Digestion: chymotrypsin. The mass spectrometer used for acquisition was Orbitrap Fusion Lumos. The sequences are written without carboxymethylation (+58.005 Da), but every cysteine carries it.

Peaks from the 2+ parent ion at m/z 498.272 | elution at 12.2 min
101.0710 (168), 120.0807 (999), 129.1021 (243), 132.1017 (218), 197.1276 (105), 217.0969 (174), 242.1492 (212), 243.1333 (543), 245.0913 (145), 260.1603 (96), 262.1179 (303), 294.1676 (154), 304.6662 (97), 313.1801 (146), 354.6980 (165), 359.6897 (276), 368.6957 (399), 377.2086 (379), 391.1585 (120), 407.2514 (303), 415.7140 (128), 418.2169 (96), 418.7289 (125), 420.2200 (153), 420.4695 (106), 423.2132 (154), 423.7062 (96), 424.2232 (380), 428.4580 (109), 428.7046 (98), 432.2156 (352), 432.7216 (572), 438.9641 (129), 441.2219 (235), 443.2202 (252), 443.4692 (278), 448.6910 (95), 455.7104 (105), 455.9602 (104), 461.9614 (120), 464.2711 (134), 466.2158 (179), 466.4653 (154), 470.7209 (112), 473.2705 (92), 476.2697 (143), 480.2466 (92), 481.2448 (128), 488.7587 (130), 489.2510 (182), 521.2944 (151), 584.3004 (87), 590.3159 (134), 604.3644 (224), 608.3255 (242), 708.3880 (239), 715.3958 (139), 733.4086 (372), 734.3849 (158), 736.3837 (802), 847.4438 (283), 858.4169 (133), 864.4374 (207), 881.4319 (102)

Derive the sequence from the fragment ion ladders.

Charge 2+ and m/z 498.272 put the neutral mass of the precursor at 994.529 Da.

Starting from a proton (1.007), the b series reads from the N-terminus:
b2 294.1676: +293.1603 = a gap consistent with H + R
b3 407.2514: +113.0838 = L/I
b4 464.2711: +57.0197 = G
b5 521.2944: +57.0233 = G
b6 608.3255: +87.0311 = S
b7 736.3837: +128.0582 = Q
b8 864.4374: +128.0537 = Q
Interval from the last b ion to the full peptide (MH+ less H2O): 113.09 = L/I

Together the steps give <gap 293.1603>LGGSQQL, with each open stretch written as its mass. Leu and Ile weigh the same, so both are written L.

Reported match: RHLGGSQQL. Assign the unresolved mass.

293.1603 Da is RH, whose residues add up to 293.160.
Whole peptide: calculated 994.531 Da, measured 994.529.

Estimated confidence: 99%
Annotation:
* 101.0710 = Q immonium
* 132.1017 = y1
* 242.1492 = y2-H2O
* 243.1333 = y2-NH3
* 260.1603 = y2
* 294.1676 = b2
* 304.6662 = b6^2
* 359.6897 = b7-H2O^2
* 368.6957 = b7^2
* 407.2514 = b3
* 420.2200 = y8^2
* 432.7216 = b8^2
* 464.2711 = b4
* 521.2944 = b5
* 590.3159 = b6-H2O
* 608.3255 = b6
* 708.3880 = a7
* 736.3837 = b7
* 864.4374 = b8